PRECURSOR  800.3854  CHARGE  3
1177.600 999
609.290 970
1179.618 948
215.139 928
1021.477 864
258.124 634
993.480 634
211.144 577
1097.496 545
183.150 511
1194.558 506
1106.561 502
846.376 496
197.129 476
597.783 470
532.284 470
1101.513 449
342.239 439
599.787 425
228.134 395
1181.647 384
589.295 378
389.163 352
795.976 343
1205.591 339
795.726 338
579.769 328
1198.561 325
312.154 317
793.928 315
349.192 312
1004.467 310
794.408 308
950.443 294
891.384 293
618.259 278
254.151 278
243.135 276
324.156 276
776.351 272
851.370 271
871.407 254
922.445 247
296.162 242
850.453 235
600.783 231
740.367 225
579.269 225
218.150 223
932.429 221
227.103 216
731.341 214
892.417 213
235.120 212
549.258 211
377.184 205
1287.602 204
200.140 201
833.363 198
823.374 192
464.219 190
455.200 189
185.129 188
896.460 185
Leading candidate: ELAGVAGC(cam)AVAIAPPEMYIDMAK plus a sodium ion in place of a proton (+21.982 Da), site not determined
Probability: 0.40
Other candidates: none found
Measured neutral mass: 2398.134 Da
Identified fragments:
218.150 y2
349.192 y3
464.219 y4
740.367 y6
871.407 y7
1097.496 y9
549.258 y9 2+
1194.558 y10
597.783 y10 2+
851.370 b9
950.443 b10
1021.477 b11
1205.591 b13
200.140 y2-H2O
833.363 b9-H2O
932.429 b10-H2O
823.374 a9
922.445 a10
993.480 a11
1177.600 a13
228.134 int AGV
324.156 int PPE
455.200 int PPEM
618.259 int PPEMY
731.341 int PPEMYI

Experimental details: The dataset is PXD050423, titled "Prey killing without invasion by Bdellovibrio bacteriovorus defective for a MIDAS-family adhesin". Sample conditions: organism: Escherichia coli prey with Bdellovibrio bacteriovorus predator; strain: B. bacteriovorus HD100 Δbd0875 on E. coli S17-1; material: empty bdelloplasts enriched by Percoll gradient; genotype: predator deletion of bd0875 (MIDAS adhesin). The peptides come from proteins digested with trypsin. MS2 spectra: HCD, acquired on Q Exactive.